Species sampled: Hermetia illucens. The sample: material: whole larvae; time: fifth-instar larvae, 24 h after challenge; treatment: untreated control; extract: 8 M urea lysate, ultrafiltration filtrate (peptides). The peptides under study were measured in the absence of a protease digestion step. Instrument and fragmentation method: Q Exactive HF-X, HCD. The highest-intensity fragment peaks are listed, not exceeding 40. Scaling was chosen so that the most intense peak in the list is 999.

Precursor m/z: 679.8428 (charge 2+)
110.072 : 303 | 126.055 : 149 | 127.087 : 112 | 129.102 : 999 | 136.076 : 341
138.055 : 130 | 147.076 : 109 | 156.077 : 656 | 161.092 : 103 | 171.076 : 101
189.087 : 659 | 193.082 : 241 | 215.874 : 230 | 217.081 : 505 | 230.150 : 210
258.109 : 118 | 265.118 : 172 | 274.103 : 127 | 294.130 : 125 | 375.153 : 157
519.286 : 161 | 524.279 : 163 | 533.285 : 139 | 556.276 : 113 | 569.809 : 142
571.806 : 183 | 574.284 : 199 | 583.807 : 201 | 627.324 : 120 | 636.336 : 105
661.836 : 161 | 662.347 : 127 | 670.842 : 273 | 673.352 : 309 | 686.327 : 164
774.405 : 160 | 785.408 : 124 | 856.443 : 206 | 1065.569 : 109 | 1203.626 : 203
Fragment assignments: a2 = 189.087, b2 = 217.081, immonium Y = 136.076, b7 = 673.352, p-H2O++ = 670.842, y2 = 193.082, internal TK = 230.150, y8 = 856.443, b11++ = 583.807, b6 = 574.284, y11++ = 571.806, internal YT = 265.118, y6 = 686.327, b10-H2O++ = 524.279, b8 = 774.405, b4 = 375.153, b10++ = 533.285, b3 = 274.103, y3 = 294.130, y7 = 785.408, b12++ = 627.324, b6-H2O = 556.276, b10 = 1065.569, y12++ = 636.336
Candidate: SEGTKAVTKYTSS (confidence 0.99)
Molecular formula: C57H95N15O23
Monoisotopic mass: 1357.6725 Da
Precursor mass error: -1.1 ppm
Intensity explained: 57%
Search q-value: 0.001
Measured neutral mass: 1357.671 Da
Order taken from the database: K9-Y10